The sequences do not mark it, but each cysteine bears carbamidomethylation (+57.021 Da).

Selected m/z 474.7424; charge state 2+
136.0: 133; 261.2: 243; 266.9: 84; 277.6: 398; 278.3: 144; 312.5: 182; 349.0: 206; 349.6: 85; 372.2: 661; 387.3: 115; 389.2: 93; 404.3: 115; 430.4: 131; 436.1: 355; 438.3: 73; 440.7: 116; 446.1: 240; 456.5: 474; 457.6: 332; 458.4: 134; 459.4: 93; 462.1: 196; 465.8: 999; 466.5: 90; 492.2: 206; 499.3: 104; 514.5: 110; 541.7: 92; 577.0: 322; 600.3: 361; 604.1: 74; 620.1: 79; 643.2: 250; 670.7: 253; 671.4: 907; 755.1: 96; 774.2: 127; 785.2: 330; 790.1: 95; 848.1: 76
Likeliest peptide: YNAIDPQK
Certainty: 99%
Precursor error: -1.1 ppm
Intensity explained: 43%
Backbone bonds with an ion: 5 of 7
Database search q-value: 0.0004
Peak labels:
136.0: 133 = ?; 261.2: 243 = ?; 266.9: 84 = ?; 277.6: 398 = ?; 278.3: 144 = ?; 312.5: 182 = ?; 349.0: 206 = b3; 349.6: 85 = ?; 372.2: 661 = y3; 387.3: 115 = ?; 389.2: 93 = ?; 404.3: 115 = ?; 430.4: 131 = ?; 436.1: 355 = ?; 438.3: 73 = ?; 440.7: 116 = ?; 446.1: 240 = ?; 456.5: 474 = ?; 457.6: 332 = ?; 458.4: 134 = ?; 459.4: 93 = ?; 462.1: 196 = b4; 465.8: 999 = parent-H2O(2+); 466.5: 90 = ?; 492.2: 206 = ?; 499.3: 104 = ?; 514.5: 110 = ?; 541.7: 92 = ?; 577.0: 322 = b5; 600.3: 361 = y5; 604.1: 74 = ?; 620.1: 79 = ?; 643.2: 250 = ?; 670.7: 253 = ?; 671.4: 907 = y6; 755.1: 96 = ?; 774.2: 127 = ?; 785.2: 330 = y7; 790.1: 95 = ?; 848.1: 76 = ?

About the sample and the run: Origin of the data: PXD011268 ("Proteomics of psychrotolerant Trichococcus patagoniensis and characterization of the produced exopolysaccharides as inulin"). Sample organism: Trichococcus patagoniensis. Experimental condition: strain: DSM 18806T; material: cells; treatment: growth at 30 °C; extract: French press lysate, in-gel tryptic digest; fraction: gel slice b. The protease used was trypsin. MS/MS on LTQ Orbitrap, fragmentation by CID. Expect fragment mass errors of up to 0.5 m/z.